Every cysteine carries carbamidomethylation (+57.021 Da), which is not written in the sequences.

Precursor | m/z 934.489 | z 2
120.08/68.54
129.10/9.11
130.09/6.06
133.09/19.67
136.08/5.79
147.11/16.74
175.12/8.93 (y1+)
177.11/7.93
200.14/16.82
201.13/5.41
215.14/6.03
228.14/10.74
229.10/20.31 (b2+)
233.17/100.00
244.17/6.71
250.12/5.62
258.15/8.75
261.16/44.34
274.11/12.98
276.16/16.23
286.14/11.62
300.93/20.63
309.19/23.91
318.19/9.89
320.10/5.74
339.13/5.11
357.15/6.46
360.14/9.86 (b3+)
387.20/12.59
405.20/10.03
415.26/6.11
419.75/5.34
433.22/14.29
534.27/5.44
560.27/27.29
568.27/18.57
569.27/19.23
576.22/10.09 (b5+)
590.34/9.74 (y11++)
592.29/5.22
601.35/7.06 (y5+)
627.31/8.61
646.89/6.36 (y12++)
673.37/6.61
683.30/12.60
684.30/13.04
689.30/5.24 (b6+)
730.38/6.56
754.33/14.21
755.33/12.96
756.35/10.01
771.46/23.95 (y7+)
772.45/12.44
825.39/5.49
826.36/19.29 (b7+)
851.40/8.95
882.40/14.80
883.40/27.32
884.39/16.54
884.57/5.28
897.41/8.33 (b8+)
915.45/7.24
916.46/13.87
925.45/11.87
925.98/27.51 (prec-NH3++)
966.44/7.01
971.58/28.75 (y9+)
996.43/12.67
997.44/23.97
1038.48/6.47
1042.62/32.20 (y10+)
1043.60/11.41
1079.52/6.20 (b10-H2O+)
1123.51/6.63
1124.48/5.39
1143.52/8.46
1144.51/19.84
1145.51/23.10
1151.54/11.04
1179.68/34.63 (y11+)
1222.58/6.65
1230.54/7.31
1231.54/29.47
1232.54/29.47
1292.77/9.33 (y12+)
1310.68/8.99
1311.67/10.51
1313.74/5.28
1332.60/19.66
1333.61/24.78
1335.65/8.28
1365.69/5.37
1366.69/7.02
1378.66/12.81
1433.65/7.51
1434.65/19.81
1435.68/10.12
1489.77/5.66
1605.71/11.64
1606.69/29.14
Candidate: NNMTDIHASIGLAQINR (confidence 99%)
Modifications: none
Formula: C77H130N26O26S
Matched intensity: 19%
Protein: Capsular biosynthesis protein (CKN69_01935, A0A7Z8G6P2)
Residues: 255-271
Organism: Carnobacterium divergens
Order not shown by the fragments: T4-D5, S9-I10, G11-L12, A13-N16
Probable second peptide in the scan: FLGDTTSFNGAADYEEK (2+, m/z 932.93): y1+ 147.11, b2+ 261.16, y2+ 276.16, b3+ 318.19, y3+ 405.20, b5+ 534.27, y4+ 568.27, y5+ 683.30, y6+ 754.33, y8+ 882.40, y10+ 1143.52, y11+ 1230.54

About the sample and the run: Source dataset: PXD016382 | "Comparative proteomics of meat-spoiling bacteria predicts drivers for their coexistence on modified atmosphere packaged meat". Recorded for this sample: material: bacterial cells; medium: meat simulation medium; time: exponential growth phase. Digestion of the proteins employed trypsin. The instrument was Q Exactive HF-X, and the fragmentation method was HCD.